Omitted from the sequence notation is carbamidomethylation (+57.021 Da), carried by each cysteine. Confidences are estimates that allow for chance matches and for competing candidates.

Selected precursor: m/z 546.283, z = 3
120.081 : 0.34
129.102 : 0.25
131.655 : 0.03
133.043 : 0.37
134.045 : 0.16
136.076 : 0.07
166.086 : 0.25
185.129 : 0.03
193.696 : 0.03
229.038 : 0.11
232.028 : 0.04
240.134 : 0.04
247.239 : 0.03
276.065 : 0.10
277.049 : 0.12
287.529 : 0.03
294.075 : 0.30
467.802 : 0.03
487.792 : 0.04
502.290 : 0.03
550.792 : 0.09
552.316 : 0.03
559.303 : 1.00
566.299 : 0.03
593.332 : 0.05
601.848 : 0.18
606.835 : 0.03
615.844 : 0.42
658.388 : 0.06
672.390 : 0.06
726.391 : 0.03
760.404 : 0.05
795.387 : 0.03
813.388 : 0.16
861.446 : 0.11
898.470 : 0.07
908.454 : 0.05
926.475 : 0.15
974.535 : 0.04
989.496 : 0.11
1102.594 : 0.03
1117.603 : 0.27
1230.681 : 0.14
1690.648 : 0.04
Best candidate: KQTFERLVDIICD [strong]
Formula: C71H117N19O23S
Calculated mass: 1635.8290 Da
Backbone bonds with an ion: 4 of 12
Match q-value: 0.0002
Organism: Homo sapiens
Precursor neutral mass: 1635.827 Da
Peak identities:
  134.045 y1
  294.075 y2
  1117.603 b9
  559.303 b9^2+
  1230.681 b10
  615.844 b10^2+
  672.390 b11^2+
  276.065 y2-H2O
  240.134 b2-NH3
  120.081 b2-H2O^2+
  550.792 b9-NH3^2+
  606.835 b10-H2O^2+
  133.043 Imm-C(cam)

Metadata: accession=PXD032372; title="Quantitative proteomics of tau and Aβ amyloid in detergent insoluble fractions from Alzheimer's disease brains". The analysed material came from Homo sapiens. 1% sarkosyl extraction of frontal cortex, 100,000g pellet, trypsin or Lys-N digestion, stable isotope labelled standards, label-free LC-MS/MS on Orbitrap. Sample details: material: frontal cortex; clinical group: Alzheimer's disease. Proteolysis was carried out with Lys-N. The instrument in this experiment was Orbitrap Eclipse; ions were fragmented by HCD.